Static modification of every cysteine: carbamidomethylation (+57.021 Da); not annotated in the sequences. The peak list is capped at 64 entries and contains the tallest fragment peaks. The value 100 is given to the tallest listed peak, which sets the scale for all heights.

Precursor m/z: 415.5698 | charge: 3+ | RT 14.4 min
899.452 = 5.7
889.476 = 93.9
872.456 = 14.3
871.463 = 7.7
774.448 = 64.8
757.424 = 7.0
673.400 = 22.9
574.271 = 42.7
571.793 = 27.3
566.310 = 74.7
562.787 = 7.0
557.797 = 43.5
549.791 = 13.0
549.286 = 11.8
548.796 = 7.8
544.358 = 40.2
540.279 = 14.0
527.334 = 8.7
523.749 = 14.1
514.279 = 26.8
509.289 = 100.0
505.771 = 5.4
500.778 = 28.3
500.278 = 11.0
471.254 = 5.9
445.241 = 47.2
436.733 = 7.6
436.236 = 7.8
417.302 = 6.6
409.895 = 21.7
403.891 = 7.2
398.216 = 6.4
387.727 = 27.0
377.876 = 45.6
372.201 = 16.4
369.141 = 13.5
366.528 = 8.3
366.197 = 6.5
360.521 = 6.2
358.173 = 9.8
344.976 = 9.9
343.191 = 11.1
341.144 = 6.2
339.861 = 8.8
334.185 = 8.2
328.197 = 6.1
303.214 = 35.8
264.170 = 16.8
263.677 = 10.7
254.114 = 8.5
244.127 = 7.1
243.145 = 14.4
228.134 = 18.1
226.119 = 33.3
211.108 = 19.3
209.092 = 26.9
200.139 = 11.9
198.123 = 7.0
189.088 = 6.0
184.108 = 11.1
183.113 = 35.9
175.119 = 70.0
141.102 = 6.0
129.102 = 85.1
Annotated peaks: 175.12 = y1 | 200.14 = a2 | 211.11 = b2-NH3 | 228.13 = b2 | 243.15 = internal NK | 264.17 = y4-NH3++ | 303.21 = y2 | 328.20 = y5-H2O++ | 339.86 = y8+++ | 358.17 = internal NKD | 377.88 = y9+++ | 387.73 = y6++ | 409.90 = parent-NH3+++ | 436.24 = y7-H2O++ | 436.73 = y7-NH3++ | 445.24 = y7++ | 471.25 = b4 | 500.28 = y8-H2O++ | 500.78 = y8-NH3++ | 509.29 = y8++ | 527.33 = y4-NH3 | 544.36 = y4 | 557.80 = y9-NH3++ | 566.31 = y9++ | 673.40 = y5 | 757.42 = y6-NH3 | 774.45 = y6 | 871.46 = y7-H2O | 872.46 = y7-NH3 | 889.48 = y7
Interpretation: LNKDTEQIKR, probability 0.99
Chemical formula: C52H93N17O18
Matched intensity: 63%
Bond coverage: 8 of 9
Order not shown by the fragments: Q7-I8

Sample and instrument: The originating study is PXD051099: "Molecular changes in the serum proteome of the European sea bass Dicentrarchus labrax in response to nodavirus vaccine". The sample under study is from Dicentrarchus labrax. Serum proteins run briefly into SDS-PAGE, excised as a single band, trypsin digested; peptides separated by reverse-phase nanoLC (Vanquish Neo) and analysed label-free on an Orbitrap Exploris 480. Experimental condition: material: blood serum. Protease: trypsin. What were the spectra measured on? Orbitrap Exploris 480.